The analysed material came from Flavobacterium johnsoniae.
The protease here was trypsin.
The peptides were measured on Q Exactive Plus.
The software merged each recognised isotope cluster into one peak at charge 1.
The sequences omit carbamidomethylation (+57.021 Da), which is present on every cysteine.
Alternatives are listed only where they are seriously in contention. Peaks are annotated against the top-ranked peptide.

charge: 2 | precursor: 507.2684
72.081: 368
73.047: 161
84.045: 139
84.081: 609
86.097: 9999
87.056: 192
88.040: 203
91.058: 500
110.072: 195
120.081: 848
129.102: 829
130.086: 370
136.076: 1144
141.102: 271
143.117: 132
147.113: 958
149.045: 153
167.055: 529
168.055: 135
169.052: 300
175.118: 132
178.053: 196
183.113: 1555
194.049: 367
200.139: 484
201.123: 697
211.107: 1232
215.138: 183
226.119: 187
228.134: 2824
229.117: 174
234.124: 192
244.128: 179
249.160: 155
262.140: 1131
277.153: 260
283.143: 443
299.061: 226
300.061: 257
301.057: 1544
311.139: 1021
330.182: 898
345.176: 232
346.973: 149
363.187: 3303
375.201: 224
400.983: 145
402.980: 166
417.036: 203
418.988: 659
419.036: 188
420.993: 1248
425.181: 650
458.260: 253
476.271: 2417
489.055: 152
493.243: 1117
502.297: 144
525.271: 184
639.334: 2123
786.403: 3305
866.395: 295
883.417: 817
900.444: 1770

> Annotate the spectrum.
y(1) 147.113
y(2) 262.140
y(3) 363.187
y(4) 476.271
y(5) 639.334
y(6) 786.403
y(7) 900.444
b(2) 228.134
b(3) 375.201
y(1)-H2O 129.102
y(1)-NH3 130.086
y(2)-H2O 244.128
y(3)-H2O 345.176
y(4)-H2O 458.260
y(7)-NH3 883.417
b(2)-NH3 211.107
a(2) 200.139
internal IT 215.138
internal YI-CO 249.160
internal YI 277.153
internal FY-CO 283.143
internal FY 311.139
internal NFY 425.181
internal FYIT 525.271
Imm-K-NH3 84.081
Imm-L/I 86.097
Imm-N 87.056
Imm-D 88.040
Imm-F 120.081
Imm-Y 136.076

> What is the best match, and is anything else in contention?
LNFYITDK
Confidence: secure, 99%